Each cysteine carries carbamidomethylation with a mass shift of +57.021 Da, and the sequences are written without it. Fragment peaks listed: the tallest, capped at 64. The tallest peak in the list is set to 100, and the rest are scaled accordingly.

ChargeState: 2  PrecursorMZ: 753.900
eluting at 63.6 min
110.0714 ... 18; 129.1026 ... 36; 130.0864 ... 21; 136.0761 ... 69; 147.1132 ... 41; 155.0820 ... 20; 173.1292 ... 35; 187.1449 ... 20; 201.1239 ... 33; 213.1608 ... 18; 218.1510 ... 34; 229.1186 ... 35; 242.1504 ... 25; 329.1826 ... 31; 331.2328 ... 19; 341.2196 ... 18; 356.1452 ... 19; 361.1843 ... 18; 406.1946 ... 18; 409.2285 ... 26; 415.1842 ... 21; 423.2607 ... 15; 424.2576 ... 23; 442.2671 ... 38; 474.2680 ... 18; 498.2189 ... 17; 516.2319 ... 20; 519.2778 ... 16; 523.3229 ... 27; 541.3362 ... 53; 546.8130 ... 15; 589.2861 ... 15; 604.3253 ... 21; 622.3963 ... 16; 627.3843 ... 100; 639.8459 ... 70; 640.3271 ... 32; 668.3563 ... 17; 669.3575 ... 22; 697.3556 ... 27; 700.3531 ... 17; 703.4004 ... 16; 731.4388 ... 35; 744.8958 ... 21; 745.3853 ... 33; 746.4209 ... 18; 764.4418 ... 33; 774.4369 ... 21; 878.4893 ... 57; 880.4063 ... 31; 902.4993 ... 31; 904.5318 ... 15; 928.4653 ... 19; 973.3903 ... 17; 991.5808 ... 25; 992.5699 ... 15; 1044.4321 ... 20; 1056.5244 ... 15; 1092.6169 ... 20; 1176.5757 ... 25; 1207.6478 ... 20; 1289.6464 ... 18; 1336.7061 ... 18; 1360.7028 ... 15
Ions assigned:
110.0714,immonium H
129.1026,y1-H2O
130.0864,y1-NH3
147.1132,y1
201.1239,a2
218.1510,y2
229.1186,b2
242.1504,internal QL
329.1826,internal TIN
331.2328,y3
415.1842,b4
442.2671,y4-NH3
498.2189,b5-H2O
516.2319,b5
546.8130,y10(2+)
604.3253,y11(2+)
627.3843,y6
639.8459,y12(2+)
697.3556,y13(2+)
744.8958,precursor-H2O(2+)
745.3853,precursor-NH3(2+)
764.4418,y7
878.4893,y8
880.4063,b8
991.5808,y9
1092.6169,y10
1176.5757,b11
1207.6478,y11
1289.6464,b12
1360.7028,b13
Best match: LDADTINHPAQLAK
Certainty: 99%
Chemical formula: C65H107N19O22
Protein's organism: Homo sapiens
Residues whose order the peaks leave open: P9-Q11

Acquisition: Derived from Homo sapiens. Fragmentation type: HCD.